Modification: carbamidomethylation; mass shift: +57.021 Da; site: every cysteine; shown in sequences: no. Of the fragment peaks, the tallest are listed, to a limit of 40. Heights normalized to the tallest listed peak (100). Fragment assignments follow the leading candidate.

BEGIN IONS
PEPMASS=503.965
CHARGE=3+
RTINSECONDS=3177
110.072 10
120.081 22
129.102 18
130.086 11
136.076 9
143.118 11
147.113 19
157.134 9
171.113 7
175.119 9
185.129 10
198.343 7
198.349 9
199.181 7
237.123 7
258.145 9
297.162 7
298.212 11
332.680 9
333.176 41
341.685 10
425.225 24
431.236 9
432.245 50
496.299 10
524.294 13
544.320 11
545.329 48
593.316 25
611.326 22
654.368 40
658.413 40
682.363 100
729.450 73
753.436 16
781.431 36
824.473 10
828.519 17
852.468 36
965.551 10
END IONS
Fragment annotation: 129.102 (y1-H2O+); 130.086 (y1-NH3+); 143.118 (int(AV-CO)); 147.113 (y1+); 157.134 (int(AL-CO)); 171.113 (int(AV)); 185.129 (int(AL)); 258.145 (y2-H2O+); 297.162 (b6-H2O++); 298.212 (int(ALL)); 332.680 (b7-H2O++); 333.176 (y3+); 341.685 (b7++); 425.225 (b4+); 432.245 (y4+); 496.299 (a5+); 524.294 (b5+); 545.329 (y5+); 593.316 (b6-H2O+); 611.326 (b6+); 654.368 (a7+); 658.413 (y6+); 682.363 (b7+); 729.450 (y7+); 753.436 (a8+); 781.431 (b8+); 824.473 (a9+); 828.519 (y8+); 852.468 (b9+); 965.551 (b10+)
Leading candidate: RPNGVSAVALLVGEK (confidence 0.99)
Elemental formula: C66H116N20O20
Bond coverage: 10 of 14
Source protein: Splicing factor C9orf78 (C9orf78, Q9NZ63)
Protein positions: 43-57
Order not fixed by the main ion series: R1-G4, G13-E14

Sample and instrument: The specimen is from Homo sapiens. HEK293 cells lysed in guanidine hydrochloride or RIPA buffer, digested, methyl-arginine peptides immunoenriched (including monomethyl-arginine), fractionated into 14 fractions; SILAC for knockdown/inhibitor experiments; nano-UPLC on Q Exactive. Experimental condition: strain: HEK293; material: cells; fraction: 03. Cleaved with trypsin. MS2 fragmentation method: HCD.